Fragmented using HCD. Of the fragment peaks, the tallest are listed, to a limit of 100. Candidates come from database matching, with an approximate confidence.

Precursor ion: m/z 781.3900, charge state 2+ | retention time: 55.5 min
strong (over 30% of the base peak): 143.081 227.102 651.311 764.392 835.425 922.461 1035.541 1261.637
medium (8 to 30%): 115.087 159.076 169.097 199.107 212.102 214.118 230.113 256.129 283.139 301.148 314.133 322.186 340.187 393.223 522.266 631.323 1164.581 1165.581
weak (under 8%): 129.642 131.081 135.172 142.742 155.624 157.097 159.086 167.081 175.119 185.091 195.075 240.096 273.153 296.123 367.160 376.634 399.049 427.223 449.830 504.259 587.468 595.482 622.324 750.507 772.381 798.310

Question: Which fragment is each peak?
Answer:
115.087	a2
131.081	int AS-28
143.081	b2
157.097	int SP-28
159.076	int AS
167.081	int SP-18
175.119	y1
185.091	int SP
199.107	int PE-28
212.102	int AAS-18
214.118	b3
227.102	int PE
230.113	int AAS
256.129	int ASP
273.153	a4
283.139	b4-18
296.123	int SPE-18
301.148	b4
314.133	int SPE
322.186	y2
340.187	int PEL
393.223	y3
504.259	y4-18
522.266	y4
631.323	y11^2+
651.311	y5
764.392	y6
772.381	precursor-18^2+
835.425	y7
922.461	y8
1035.541	y9
1164.581	y10
1165.581	y10 isotope
1261.637	y11

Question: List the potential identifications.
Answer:
* AAASPELSALEEAFR | high

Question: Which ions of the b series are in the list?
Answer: b2, b3 and b4.